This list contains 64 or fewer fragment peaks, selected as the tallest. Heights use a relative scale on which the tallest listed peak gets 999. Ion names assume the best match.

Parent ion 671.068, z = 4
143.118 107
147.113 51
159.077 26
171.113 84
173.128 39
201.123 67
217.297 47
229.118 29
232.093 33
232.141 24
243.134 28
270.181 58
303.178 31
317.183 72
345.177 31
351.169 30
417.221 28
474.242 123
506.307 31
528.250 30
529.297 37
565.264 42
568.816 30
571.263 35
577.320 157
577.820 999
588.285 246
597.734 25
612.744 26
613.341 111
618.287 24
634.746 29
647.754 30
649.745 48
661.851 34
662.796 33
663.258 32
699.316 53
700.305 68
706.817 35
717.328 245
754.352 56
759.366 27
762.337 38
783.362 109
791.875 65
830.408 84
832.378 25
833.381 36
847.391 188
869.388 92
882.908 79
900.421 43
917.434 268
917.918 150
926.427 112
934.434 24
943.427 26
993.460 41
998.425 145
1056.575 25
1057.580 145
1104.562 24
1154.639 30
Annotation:
m/z 232.141: y2
m/z 303.178: y3
m/z 417.221: y4
m/z 474.242: y5
m/z 588.285: y6
m/z 717.328: y7
m/z 830.408: y8
m/z 171.113: b2
m/z 270.181: b3
m/z 506.307: b5
m/z 993.460: b10
m/z 783.362: b16^2+
m/z 847.391: b17^2+
m/z 565.264: b17^3+
m/z 882.908: b18^2+
m/z 926.427: b19^2+
m/z 571.263: y6-NH3
m/z 699.316: y7-H2O
m/z 700.305: y7-NH3
m/z 900.421: y9-NH3
m/z 917.918: b19-NH3^2+
m/z 143.118: a2
m/z 159.077: internal AS
m/z 173.128: internal SL-CO
m/z 201.123: internal SL
m/z 243.134: internal LE
Likeliest peptide: AVVVHAGEDDMGRGGNQASLENGNAGR - 0.99
Modified residues: none | Chemical formula: C106H173N39O41S | Monoisotopic mass: 2680.2372 Da | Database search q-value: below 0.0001 | Organism: Bos taurus | Precursor neutral mass: 2680.243 Da | Order not fixed by the main ion series: A1-V2, V4-H5, A6-D10, M11-N16, G26-R27

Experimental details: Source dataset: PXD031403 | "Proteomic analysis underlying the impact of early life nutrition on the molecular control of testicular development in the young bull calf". Biological source: Bos taurus. Recorded for this sample: material: testes parenchyma. Proteolytic enzyme: trypsin. Acquisition details: instrument Q Exactive, fragmentation HCD.